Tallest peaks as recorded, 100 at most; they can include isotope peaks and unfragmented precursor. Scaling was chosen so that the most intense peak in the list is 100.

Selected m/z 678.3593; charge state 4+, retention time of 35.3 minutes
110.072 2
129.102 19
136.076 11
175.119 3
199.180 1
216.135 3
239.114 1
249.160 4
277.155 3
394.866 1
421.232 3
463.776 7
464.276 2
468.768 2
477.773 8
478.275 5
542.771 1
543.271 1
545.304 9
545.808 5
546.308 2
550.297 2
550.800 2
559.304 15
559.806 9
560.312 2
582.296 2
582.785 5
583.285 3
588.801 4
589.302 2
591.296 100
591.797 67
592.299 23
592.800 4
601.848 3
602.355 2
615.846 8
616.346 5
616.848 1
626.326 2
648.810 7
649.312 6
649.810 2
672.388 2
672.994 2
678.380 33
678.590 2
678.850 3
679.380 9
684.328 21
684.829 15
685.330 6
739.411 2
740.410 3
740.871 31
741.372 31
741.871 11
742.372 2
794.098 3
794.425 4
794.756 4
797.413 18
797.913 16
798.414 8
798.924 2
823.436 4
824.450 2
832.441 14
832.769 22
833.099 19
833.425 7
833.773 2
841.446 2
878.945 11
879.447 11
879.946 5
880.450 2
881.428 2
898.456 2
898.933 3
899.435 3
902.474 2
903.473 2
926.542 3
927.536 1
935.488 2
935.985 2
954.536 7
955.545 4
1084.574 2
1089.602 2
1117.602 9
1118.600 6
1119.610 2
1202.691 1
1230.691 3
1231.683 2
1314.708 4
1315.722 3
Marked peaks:
136.076: imm Y
175.119: y(1)
216.135: b(2)
249.160: int LY-CO
277.155: int LY
421.232: b(8)^2
468.768: b(9)-H2O^2
477.773: b(9)^2
478.275: b(9)^2 isotope
542.771: y(8)^2
543.271: y(8)^2 isotope
550.297: b(10)-H2O^2
550.800: b(10)-H2O^2 isotope
559.304: b(10)^2
559.806: b(10)^2 isotope
560.312: b(10)^2 2nd isotope
582.296: y(9)-H2O^2
582.785: y(9)-NH3^2
583.285: y(9)-NH3^2 isotope
591.296: y(9)^2
591.797: y(9)^2 isotope
592.299: y(9)^2 2nd isotope
592.800: y(9)^2 3rd isotope
615.846: b(11)^2
616.346: b(11)^2 isotope
616.848: b(11)^2 2nd isotope
648.810: y(10)^2
649.312: y(10)^2 isotope
649.810: y(10)^2 2nd isotope
672.388: b(12)^2
684.328: y(11)^2
684.829: y(11)^2 isotope
685.330: y(11)^2 2nd isotope
740.410: b(7)
740.871: y(12)^2
741.372: y(12)^2 isotope
741.871: y(12)^2 2nd isotope
742.372: y(12)^2 3rd isotope
794.098: y(20)^3
794.425: y(20)^3 isotope
794.756: y(20)^3 2nd isotope
797.413: y(13)^2
797.913: y(13)^2 isotope
798.414: y(13)^2 2nd isotope
823.436: b(8)-H2O
832.441: y(21)^3
832.769: y(21)^3 isotope
833.099: y(21)^3 2nd isotope
841.446: b(8)
878.945: y(14)^2
879.447: y(14)^2 isotope
879.946: y(14)^2 2nd isotope
880.450: y(14)^2 3rd isotope
881.428: y(7)-NH3
898.456: y(7)
926.542: a(9)
954.536: b(9)
955.545: b(9) isotope
1089.602: a(10)
1117.602: b(10)
1118.600: b(10) isotope
1119.610: b(10) 2nd isotope
1202.691: a(11)
1230.691: b(11)
1231.683: b(11) isotope
Best hit: SKDGRPVTLYILADPWGSPYRYR (almost certain)
Mods: none
Calculated mass: 2709.4027 Da
Error: +2.0 ppm
Explained intensity: 80%
Backbone bonds with an ion: 13 of 22
Protein's organism: Akkermansia muciniphila
Precursor neutral mass: 2709.408 Da
Stretches of unproven order: S1-K2, G4-V7, G17-Y22

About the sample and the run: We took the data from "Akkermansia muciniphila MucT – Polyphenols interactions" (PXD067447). Material from Akkermansia muciniphila ATCC BAA-835 was analysed. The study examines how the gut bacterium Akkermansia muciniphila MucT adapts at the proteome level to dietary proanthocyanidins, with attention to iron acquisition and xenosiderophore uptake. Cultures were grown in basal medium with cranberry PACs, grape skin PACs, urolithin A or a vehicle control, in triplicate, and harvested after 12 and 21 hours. Digestion of the proteins employed trypsin. Precursors were fragmented using HCD; instrument: Orbitrap Exploris 480.